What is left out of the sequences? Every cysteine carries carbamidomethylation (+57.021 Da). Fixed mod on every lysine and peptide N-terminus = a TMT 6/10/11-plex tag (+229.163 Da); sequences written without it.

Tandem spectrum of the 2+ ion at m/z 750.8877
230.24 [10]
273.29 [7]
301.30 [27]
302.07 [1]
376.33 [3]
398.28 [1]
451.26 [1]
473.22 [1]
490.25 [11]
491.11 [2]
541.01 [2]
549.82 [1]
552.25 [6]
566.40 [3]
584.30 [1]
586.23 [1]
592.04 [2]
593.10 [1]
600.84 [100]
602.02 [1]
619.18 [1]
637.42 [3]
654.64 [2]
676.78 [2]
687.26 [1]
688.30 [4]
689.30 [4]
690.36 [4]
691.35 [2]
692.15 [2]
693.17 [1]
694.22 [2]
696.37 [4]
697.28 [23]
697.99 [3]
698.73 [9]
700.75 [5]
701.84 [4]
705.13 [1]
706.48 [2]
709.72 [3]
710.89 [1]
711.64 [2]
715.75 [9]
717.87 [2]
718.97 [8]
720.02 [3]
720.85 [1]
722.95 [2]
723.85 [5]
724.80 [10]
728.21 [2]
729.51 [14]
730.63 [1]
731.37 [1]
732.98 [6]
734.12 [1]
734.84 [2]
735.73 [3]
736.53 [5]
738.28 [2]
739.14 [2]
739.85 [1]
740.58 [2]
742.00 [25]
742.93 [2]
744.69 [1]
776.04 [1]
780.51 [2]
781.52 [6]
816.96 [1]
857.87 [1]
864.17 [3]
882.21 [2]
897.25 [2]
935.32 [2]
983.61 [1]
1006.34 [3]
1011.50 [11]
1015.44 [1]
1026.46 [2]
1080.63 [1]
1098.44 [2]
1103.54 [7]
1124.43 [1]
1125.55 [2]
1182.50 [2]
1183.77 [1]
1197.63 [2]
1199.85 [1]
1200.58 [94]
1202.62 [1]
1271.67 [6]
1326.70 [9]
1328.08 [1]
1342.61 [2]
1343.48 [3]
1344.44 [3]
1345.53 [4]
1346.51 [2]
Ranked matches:
#1 APPAANMESVER [confident]
Modifications: only the fixed ones | Monoisotopic mass: 1499.7605 Da | Precursor mass error: +0.2 ppm | Share of listed intensity explained: 56% | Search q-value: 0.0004 | Protein match: DDB1- and CUL4-associated factor 5 (Dcaf5, Q80T85) | Observed mass: 1499.761 Da | Residues the ladder does not order: N6-E8, S9-V10
Marked peaks:
* 600.84 = y11^2
* 1200.58 = y11
* 301.30 = b1
* 742.00 = prec-H2O^2
* 1011.50 = b8
* 490.25 = y4
* 1326.70 = b11
* 273.29 = a1
* 1103.54 = y10
* 552.25 = y10^2
* 566.40 = b4
* 637.42 = b5
* 1006.34 = y9
* 935.32 = y8
* 1197.63 = b10
* 491.11 = y4 M+1

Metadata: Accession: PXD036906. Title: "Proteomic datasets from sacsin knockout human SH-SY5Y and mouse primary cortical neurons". The material is from Mus musculus. The sample was digested using trypsin. MS2 fragmentation method: CID. The fragment scans are low resolution (about ±0.5 m/z).